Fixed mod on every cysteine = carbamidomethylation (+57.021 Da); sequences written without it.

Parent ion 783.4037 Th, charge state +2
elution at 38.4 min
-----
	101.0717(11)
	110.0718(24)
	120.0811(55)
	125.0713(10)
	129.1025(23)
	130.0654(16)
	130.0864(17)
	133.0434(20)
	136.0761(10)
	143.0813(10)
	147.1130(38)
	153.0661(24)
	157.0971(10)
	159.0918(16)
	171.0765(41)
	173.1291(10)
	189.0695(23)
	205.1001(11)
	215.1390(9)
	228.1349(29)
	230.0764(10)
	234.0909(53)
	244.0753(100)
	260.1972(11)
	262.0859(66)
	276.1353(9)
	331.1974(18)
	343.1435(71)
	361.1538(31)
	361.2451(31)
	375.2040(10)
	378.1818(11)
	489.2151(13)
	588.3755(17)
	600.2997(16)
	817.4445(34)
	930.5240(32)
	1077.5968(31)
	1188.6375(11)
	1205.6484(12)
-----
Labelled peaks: 147.1130 is y1, 260.1972 is y2, 361.2451 is y3, 588.3755 is y5, 817.4445 is y7, 930.5240 is y8, 1077.5968 is y9, 1205.6484 is y10, 262.0859 is b2, 361.1538 is b3, 489.2151 is b4, 129.1025 is y1-H2O, 130.0864 is y1-NH3, 1188.6375 is y10-NH3, 244.0753 is b2-H2O, 343.1435 is b3-H2O, 133.0434 is a1, 234.0909 is a2, 215.1390 is internal IT, 228.1349 is internal VQ, 230.0764 is internal ND, 276.1353 is internal QF, 375.2040 is internal VQF, 101.0717 is immonium Q, 120.0811 is immonium F
Candidate: CTVQFINDNITIK (prob. 99%)
Mods: only the fixed ones | Elemental formula: C68H112N18O22S | Calculated monoisotopic mass: 1564.7919 Da | Mass error: +0.6 ppm | Share of listed intensity explained: 75% | Backbone bonds with an ion: 9 of 12 | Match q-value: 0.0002 | Protein's organism: Salmo salar | Measured neutral mass: 1564.793 Da

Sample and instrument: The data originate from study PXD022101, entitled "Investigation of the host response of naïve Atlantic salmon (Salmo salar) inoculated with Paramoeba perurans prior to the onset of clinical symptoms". Organism(s): Salmo salar. Naive Atlantic salmon were challenged with the amoeba Paramoeba perurans, the cause of amoebic gill disease, and gill and serum were sampled from unchallenged controls and at 2, 3, 4, 7, 9, 11 and 14 days post-inoculation (four fish per timepoint). Label-free proteomics compared each timepoint with naive controls to characterise the early host immune response. This deposit holds serum runs only. Conditions of this sample: material: blood serum. Digestion of the proteins employed trypsin. Instrument = Q Exactive; fragmentation = HCD.